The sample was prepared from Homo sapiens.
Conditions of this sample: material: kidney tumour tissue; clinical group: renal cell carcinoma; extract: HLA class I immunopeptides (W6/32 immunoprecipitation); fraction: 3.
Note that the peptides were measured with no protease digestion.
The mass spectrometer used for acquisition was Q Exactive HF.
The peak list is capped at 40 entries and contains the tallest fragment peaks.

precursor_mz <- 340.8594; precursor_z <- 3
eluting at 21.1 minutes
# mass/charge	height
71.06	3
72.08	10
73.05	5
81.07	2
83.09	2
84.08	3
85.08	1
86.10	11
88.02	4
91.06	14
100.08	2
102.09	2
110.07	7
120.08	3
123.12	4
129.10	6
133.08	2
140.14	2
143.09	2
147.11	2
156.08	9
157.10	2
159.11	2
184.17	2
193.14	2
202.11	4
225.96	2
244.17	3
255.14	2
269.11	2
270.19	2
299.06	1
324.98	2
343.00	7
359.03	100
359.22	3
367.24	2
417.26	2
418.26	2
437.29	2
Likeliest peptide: ATMHILVVH [85%]; something unlisted [15%]
Precursor mass error: -2.2 ppm
Backbone bonds with an ion: 3 of 8
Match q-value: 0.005
Protein match: Integrator complex subunit 1 (INTS1, Q8N201)
Protein positions: 1160-1168
Species: Homo sapiens
Order not shown by the fragments: A1-M3, H4-V7
Peak labels:
mz,ion
86.10,L/I immonium
72.08,V immonium
156.08,y1
110.07,H immonium
359.22,y6²⁺
255.14,y2